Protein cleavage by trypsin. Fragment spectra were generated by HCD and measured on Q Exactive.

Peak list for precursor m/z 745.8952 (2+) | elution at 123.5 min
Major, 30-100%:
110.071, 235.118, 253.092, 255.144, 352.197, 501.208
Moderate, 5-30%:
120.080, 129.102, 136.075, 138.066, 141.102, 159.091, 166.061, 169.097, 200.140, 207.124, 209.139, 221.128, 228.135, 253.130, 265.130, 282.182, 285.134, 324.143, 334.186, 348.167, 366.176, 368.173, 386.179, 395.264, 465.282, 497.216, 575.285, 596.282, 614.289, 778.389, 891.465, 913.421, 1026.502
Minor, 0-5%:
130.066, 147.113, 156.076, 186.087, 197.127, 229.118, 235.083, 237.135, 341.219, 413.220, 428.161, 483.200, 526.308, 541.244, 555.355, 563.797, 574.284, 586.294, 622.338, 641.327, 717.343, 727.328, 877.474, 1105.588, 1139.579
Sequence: TFHDLMPAILPHV
Posterior probability: 0.99
Mods: none | Precursor error: +0.5 ppm | Share of listed intensity explained: 76% | Measured neutral mass: 1489.776 Da
Matched peaks: 352.197 [y3]; 235.118 [PH internal]; 110.071 [imm. H]; 255.144 [y2]; 253.092 [HD internal]; 501.208 [b4]; 614.289 [b5]; 386.179 [b3]; 366.176 [HDL internal]; 207.124 [PH-CO internal]; 120.080 [imm. F]; 221.128 [a2]; 465.282 [y4]; 169.097 [PA internal]; 282.182 [PAI internal]; 913.421 [b8]; 596.282 [b5-H2O]; 1026.502 [b9]; 497.216 [HDLM internal]; 285.134 [FH internal]; 368.173 [b3-H2O]; 395.264 [PAIL internal]; 334.186 [y3-H2O]; 141.102 [PA-CO internal]; 413.220 [LMPA internal]; 1139.579 [b10]; 1105.588 [y10]; 727.328 [b6-H2O]; 229.118 [DL internal]; 237.135 [y2-H2O]; 483.200 [b4-H2O]; 586.294 [a5]